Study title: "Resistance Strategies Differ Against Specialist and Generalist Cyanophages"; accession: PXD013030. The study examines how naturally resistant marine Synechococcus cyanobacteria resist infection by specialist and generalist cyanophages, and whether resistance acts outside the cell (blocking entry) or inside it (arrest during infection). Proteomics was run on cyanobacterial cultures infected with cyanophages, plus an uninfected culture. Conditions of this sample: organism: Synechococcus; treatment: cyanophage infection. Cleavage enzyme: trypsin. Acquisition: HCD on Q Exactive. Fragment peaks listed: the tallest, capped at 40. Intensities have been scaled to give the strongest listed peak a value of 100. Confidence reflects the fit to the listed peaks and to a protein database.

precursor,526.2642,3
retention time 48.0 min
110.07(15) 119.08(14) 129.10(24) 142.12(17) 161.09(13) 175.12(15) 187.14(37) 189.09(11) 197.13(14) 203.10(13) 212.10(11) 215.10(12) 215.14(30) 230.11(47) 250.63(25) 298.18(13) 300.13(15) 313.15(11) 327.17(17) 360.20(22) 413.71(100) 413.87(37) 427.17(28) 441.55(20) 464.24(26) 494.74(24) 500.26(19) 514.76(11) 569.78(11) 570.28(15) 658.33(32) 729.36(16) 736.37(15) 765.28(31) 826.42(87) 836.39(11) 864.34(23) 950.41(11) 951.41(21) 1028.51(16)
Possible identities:
1) LTTQTTPAGM(cam)SAANR	0.40
Fragment annotation: 175.12: y1 | 360.20: y3 | 215.14: b2 | 500.26: y5-18 | 250.63: y5-18^2 | 197.13: b2-18 | 298.18: b3-18 | 187.14: a2